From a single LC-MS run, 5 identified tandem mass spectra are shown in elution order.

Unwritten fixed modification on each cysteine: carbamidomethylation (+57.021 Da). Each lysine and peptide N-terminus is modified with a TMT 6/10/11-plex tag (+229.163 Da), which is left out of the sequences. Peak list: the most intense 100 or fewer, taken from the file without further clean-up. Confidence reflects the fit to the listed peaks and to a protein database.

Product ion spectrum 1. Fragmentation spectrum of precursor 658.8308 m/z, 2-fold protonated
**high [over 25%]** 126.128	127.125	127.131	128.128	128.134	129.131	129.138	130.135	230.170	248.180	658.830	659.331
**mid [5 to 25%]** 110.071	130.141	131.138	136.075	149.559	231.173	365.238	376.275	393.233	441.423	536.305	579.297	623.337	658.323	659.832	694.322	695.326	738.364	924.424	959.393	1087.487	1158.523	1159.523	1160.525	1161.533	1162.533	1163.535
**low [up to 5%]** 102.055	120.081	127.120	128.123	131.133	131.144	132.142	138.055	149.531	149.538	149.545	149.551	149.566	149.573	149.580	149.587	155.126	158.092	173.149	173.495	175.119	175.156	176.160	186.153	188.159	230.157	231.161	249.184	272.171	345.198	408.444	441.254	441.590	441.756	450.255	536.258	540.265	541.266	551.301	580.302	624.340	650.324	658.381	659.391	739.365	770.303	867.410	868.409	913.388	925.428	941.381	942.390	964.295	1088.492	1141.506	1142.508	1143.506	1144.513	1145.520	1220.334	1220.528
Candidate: YGEDSCK, near certain
Fragment matches: 102.055 is immonium E, 126.128 is reporter, 127.120 is reporter, 127.125 is reporter, 127.131 is reporter, 128.123 is reporter, 128.128 is reporter, 128.134 is reporter, 129.131 is reporter, 129.138 is reporter, 130.135 is reporter, 130.141 is reporter, 131.133 is reporter, 131.138 is reporter, 131.144 is reporter, 132.142 is reporter 13C, 136.075 is immonium Y, 230.170 is whole tag, 231.173 is whole tag 13C, 365.238 is a1, 376.275 is y1, 393.233 is b1, 450.255 is b2, 536.305 is y2, 551.301 is a3, 579.297 is b3, 580.302 is b3 13C, 623.337 is y3, 624.340 is y3 13C, 658.830 is parent²⁺, 659.331 is parent²⁺ 13C, 659.832 is parent²⁺ 13C2, 694.322 is b4, 695.326 is b4 13C, 738.364 is y4, 739.365 is y4 13C, 867.410 is y5, 913.388 is a6, 924.424 is y6, 925.428 is y6 13C, 941.381 is b6, 942.390 is b6 13C

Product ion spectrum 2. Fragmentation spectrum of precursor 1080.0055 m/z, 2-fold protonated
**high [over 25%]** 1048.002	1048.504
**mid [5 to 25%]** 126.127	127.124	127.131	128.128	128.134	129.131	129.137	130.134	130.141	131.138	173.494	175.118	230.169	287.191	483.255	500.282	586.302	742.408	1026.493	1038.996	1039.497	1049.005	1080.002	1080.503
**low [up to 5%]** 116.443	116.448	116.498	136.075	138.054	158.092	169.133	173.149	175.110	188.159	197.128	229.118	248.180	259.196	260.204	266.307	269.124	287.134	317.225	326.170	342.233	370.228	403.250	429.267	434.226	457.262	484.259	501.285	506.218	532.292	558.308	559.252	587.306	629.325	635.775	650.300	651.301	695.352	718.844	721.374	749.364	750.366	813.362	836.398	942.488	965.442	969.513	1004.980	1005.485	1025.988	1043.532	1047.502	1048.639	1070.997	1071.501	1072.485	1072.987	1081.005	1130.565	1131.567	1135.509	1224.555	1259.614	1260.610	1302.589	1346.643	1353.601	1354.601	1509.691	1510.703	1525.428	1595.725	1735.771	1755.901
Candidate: GM(ox)SEYSESTAEIEPVER, near certain
Fragment matches: 126.127 is reporter, 127.124 is reporter, 127.131 is reporter, 128.128 is reporter, 128.134 is reporter, 129.131 is reporter, 129.137 is reporter, 130.134 is reporter, 130.141 is reporter, 131.138 is reporter, 136.075 is immonium Y, 158.092 is y1-NH3, 175.118 is y1, 230.169 is whole tag, 259.196 is a1, 287.134 is y2-NH3, 287.191 is b1, 326.170 is EPV internal, 370.228 is b2-CH4SO, 434.226 is b2, 457.262 is b3-CH4SO, 483.255 is y4-NH3, 484.259 is y4-NH3 13C, 500.282 is y4, 501.285 is y4 13C, 586.302 is b4-CH4SO, 587.306 is b4-CH4SO 13C, 629.325 is y5, 650.300 is b4, 651.301 is b4 13C, 742.408 is y6, 749.364 is b5-CH4SO, 750.366 is b5-CH4SO 13C, 813.362 is b5, 836.398 is b6-CH4SO, 942.488 is y8, 965.442 is b7-CH4SO, 1043.532 is y9, 1048.002 is parent-CH4SO²⁺, 1048.504 is parent-CH4SO²⁺ 13C, 1049.005 is parent-CH4SO²⁺ 13C2, 1070.997 is parent-H2O²⁺, 1071.501 is parent-H2O²⁺ 13C, 1080.002 is parent²⁺, 1080.503 is parent²⁺ 13C, 1081.005 is parent²⁺ 13C2, 1130.565 is y10, 1131.567 is y10 13C, 1224.555 is b10-CH4SO, 1259.614 is y11, 1260.610 is y11 13C, 1346.643 is y12, 1353.601 is b11-CH4SO, 1354.601 is b11-CH4SO 13C, 1509.691 is y13, 1510.703 is y13 13C, 1595.725 is b13-CH4SO

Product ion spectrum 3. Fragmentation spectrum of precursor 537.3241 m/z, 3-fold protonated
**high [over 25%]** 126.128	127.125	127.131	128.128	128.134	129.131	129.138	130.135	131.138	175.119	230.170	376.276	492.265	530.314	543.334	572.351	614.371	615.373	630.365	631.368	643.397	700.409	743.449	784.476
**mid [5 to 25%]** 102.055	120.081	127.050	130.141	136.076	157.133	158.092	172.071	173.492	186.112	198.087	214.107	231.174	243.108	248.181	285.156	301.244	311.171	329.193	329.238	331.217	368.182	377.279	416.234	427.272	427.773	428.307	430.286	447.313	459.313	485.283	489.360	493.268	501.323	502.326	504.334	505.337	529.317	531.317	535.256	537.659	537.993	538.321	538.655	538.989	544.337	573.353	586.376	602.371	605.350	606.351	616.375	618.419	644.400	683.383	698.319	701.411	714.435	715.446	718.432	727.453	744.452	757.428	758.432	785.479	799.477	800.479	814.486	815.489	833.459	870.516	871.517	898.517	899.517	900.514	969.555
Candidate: ADILDAALLRPGR, very likely
Fragment matches: 126.128 is reporter, 127.125 is reporter, 127.131 is reporter, 128.128 is reporter, 128.134 is reporter, 129.131 is reporter, 129.138 is reporter, 130.135 is reporter, 130.141 is reporter, 131.138 is reporter, 158.092 is y1-NH3, 175.119 is y1, 230.170 is whole tag, 231.174 is whole tag 13C, 329.193 is y3, 416.234 is b2, 427.272 is y8²⁺, 501.323 is a3, 502.326 is a3 13C, 529.317 is b3, 718.432 is b12²⁺, 757.428 is b5

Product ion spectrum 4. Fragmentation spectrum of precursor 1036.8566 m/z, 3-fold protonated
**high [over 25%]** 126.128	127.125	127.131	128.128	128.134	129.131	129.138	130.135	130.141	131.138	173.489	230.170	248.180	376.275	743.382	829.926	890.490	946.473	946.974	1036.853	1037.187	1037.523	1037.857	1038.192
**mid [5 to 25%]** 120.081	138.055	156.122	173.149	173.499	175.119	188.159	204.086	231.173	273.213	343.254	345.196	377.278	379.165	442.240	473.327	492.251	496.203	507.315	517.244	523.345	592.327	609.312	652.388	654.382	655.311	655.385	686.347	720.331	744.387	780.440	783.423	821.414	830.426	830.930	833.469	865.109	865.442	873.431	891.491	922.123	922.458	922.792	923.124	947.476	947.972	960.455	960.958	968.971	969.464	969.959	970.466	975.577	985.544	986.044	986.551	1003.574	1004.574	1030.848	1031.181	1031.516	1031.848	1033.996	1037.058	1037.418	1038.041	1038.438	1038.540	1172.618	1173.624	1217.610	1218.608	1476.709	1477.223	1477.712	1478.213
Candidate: DGDKNNDGRIDYDEFLEFMK, near certain
Fragment matches: 120.081 is immonium F, 126.128 is reporter, 127.125 is reporter, 127.131 is reporter, 128.128 is reporter, 128.134 is reporter, 129.131 is reporter, 129.138 is reporter, 130.135 is reporter, 130.141 is reporter, 131.138 is reporter, 230.170 is whole tag, 231.173 is whole tag 13C, 345.196 is b1, 376.275 is y1, 377.278 is y1 13C, 442.240 is DGRI internal, 507.315 is y2, 517.244 is b3, 609.312 is b7²⁺, 654.382 is y3, 655.385 is y3 13C, 783.423 is y4, 821.414 is b11-NH3²⁺, 829.926 is b11²⁺, 830.426 is b11²⁺ 13C, 830.930 is b11²⁺ 13C2, 922.123 is y19³⁺, 922.458 is y19³⁺ 13C, 922.792 is y19³⁺ 13C2, 923.124 is y19³⁺ 13C3, 946.473 is y13²⁺, 946.974 is y13²⁺ 13C, 947.476 is y13²⁺ 13C2, 947.972 is y13²⁺ 13C3, 960.455 is b13-NH3²⁺, 960.958 is b13-NH3²⁺ 13C, 968.971 is b13²⁺, 969.464 is b13²⁺ 13C, 969.959 is b13²⁺ 13C2, 970.466 is b13²⁺ 13C3, 1030.848 is parent-H2O³⁺, 1031.181 is parent-H2O³⁺ 13C, 1031.516 is parent-H2O³⁺ 13C2, 1031.848 is parent-H2O³⁺ 13C3, 1036.853 is parent³⁺, 1037.187 is parent³⁺ 13C, 1037.523 is parent³⁺ 13C2, 1037.857 is parent³⁺ 13C3, 1172.618 is y7, 1173.624 is y7 13C, 1217.610 is b7, 1218.608 is b7 13C

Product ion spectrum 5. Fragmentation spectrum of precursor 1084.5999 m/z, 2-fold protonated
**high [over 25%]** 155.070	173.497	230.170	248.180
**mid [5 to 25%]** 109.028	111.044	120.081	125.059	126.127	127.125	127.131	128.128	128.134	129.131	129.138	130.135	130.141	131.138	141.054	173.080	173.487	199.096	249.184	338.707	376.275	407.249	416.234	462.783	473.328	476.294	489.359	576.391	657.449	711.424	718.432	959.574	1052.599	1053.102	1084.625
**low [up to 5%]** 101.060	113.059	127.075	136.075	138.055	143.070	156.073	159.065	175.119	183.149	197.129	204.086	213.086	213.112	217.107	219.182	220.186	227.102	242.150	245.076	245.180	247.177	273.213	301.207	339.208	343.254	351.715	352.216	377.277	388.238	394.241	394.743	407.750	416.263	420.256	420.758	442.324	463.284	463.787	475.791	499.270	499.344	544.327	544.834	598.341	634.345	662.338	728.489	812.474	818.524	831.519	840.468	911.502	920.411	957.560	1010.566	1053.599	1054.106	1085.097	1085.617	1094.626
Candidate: ADM(ox)VIEAVFEELSLK, very likely
Fragment matches: 120.081 is immonium F, 126.127 is reporter, 127.125 is reporter, 127.131 is reporter, 128.128 is reporter, 128.134 is reporter, 129.131 is reporter, 129.138 is reporter, 130.135 is reporter, 130.141 is reporter, 131.138 is reporter, 230.170 is whole tag, 273.213 is a1, 301.207 is b1, 376.275 is y1, 377.277 is y1 13C, 388.238 is a2, 416.234 is b2, 489.359 is y2, 499.270 is b3-CH4SO, 576.391 is y3, 598.341 is b4-CH4SO, 634.345 is a4, 662.338 is b4, 711.424 is b5-CH4SO, 818.524 is y5, 840.468 is b6-CH4SO, 911.502 is b7-CH4SO, 1010.566 is b8-CH4SO, 1052.599 is parent-CH4SO²⁺, 1053.102 is parent-CH4SO²⁺ 13C, 1053.599 is parent-CH4SO²⁺ 13C2, 1054.106 is parent-CH4SO²⁺ 13C3, 1094.626 is y7

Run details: Organism: Sus scrofa domesticus. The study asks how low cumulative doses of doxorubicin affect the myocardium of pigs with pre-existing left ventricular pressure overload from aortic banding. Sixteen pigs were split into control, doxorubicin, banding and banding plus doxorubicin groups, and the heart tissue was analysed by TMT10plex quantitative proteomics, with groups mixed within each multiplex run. Myocardial proteins were digested with trypsin on 30K filters and labelled with TMT10plex. Peptides were separated on a 50 cm C18 nano-column with a 300 min gradient and analysed on an Orbitrap Fusion by DDA with HCD fragmentation. The proteins were cleaved with trypsin. MS instrument: Orbitrap Fusion | fragmentation: HCD.